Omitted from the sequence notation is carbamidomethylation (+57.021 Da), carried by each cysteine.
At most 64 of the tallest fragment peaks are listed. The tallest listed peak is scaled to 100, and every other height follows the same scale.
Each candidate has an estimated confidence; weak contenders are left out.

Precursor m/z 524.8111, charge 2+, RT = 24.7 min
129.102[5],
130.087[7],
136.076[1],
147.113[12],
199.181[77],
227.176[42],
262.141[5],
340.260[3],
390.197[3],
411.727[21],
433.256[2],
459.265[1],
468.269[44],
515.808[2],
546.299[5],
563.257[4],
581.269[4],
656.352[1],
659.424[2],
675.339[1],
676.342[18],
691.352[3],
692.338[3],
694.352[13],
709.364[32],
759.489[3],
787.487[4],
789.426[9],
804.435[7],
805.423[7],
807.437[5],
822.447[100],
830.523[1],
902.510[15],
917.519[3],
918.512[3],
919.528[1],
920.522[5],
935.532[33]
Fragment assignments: 129.102: y1-H2O; 130.087: y1-NH3; 136.076: Y immonium; 147.113: y1; 199.181: a2; 227.176: b2; 262.141: y2; 340.260: b3; 390.197: y4; 411.727: y7 2+; 433.256: LYR internal; 459.265: y8-H2O 2+; 468.269: y8 2+; 515.808: parent-H2O 2+; 546.299: y5; 659.424: b5; 691.352: y6-H2O; 692.338: y6-NH3; 709.364: y6; 759.489: a7; 787.487: b7; 804.435: y7-H2O; 805.423: y7-NH3; 822.447: y7; 902.510: b8; 917.519: y8-H2O; 918.512: y8-NH3; 935.532: y8
Putative peptide: ILLYRGADK
Estimated probability: 99%
Modified residues: none
Molecular formula: C48H81N13O13
Calculated mass: 1047.6077 Da
Explained intensity: 88%
Measured neutral mass: 1047.608 Da

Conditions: The sample: run type: standard. Frag. method: HCD. The sample consists of synthetic peptides.